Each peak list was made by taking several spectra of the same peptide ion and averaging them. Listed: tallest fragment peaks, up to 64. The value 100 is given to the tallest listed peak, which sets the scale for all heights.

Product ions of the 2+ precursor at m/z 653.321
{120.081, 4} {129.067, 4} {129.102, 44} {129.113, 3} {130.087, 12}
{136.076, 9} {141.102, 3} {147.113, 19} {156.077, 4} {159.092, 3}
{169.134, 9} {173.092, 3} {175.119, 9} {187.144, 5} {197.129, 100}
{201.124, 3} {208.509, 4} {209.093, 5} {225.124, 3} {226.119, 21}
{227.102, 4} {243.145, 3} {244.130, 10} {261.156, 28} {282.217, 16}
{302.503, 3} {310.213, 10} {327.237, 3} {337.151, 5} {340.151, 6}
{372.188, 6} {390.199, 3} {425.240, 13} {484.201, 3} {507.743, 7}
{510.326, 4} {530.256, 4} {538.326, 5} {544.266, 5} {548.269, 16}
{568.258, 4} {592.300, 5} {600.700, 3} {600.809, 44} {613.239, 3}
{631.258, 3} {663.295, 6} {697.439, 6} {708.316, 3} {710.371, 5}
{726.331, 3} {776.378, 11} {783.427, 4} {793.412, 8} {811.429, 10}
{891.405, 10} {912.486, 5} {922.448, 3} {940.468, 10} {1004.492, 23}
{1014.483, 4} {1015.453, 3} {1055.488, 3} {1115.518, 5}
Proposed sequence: IM[Carbamidomethyl]IDLDGTENK, low; alternatively [Carbamidomethyl]-IMIDLDGTENK, low
Localization is not certain.
Species: Escherichia coli
Assigned peaks under the best match: y1 = 147.113 | y2 = 261.156 | y3 = 390.199 | y5 = 548.269 | y6 = 663.295 | y7 = 776.378 | y8 = 891.405 | y9 = 1004.492 | y1-H2O = 129.102 | y1-NH3 = 130.087 | y2-H2O = 243.145 | y2-NH3 = 244.130 | y3-H2O = 372.188

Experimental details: organism=Escherichia coli. MS/MS fragmentation: HCD.